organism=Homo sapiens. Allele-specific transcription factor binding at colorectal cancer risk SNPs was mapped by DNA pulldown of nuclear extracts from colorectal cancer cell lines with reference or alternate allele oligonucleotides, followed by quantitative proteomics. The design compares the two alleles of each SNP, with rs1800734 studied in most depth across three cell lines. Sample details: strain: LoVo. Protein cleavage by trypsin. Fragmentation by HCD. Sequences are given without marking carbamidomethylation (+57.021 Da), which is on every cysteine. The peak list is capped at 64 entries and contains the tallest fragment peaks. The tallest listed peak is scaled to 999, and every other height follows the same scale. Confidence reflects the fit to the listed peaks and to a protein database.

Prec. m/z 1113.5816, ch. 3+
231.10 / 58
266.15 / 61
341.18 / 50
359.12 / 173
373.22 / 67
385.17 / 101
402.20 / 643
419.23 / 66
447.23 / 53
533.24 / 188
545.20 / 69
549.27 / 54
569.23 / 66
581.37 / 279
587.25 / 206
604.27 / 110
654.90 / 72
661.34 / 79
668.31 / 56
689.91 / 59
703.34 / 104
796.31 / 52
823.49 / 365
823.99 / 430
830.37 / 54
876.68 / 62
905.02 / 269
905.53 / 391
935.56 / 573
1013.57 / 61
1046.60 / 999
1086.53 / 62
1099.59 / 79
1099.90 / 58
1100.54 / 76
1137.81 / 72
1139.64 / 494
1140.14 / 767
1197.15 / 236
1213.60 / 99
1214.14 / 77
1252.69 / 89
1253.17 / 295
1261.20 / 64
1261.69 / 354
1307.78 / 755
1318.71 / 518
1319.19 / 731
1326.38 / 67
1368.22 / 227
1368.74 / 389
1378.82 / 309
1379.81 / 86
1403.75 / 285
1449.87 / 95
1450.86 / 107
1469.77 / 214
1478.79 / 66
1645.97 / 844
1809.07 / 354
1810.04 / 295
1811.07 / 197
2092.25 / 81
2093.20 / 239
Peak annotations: {"y5": 581.37, "y9": 935.56, "y12 +PFK": 1307.78, "y13 +A": 1378.82, "y13++": 689.91, "y14 +A": 1449.87, "y16 +PV": 1645.97, "y16++": 823.49, "y17++ +Y": 905.02, "y20++ +PSV": 1046.60, "y21++ +W": 1139.64, "y22++ +D": 1197.15, "y23++ +Q": 1261.20, "y25++ +VD": 1368.22, "y26++ +A": 1403.75, "b3 +(carb)-TEK": 402.20, "b4 +M": 533.24, "b5 +A": 604.27, "b6 +V": 703.34, "b3-NH3": 385.17, "b5-NH3": 587.25, "int(DQD)": 359.12, "int(PFK)": 373.22, "y16++ isotope": 823.99, "y17++ isotope": 905.53, "y21++ isotope": 1140.14, "y14 isotope": 1450.86}
Proposed sequence: (carb)-TEKMAVDQDWPSVYPVAAPFKPSAVPLPVR - high, 98%
PTMs: carbamylation on the N-terminus
Precursor error: +1.8 ppm
Explained intensity: 63%
Source protein: Small ribosomal subunit protein mS35 (MRPS35, P82673)
Organism: Homo sapiens
Measured neutral mass: 3337.723 Da
Residues the ladder does not order: T1-K3, P11-V13, P15-V16, P19-K21, P22-V25, P26-R30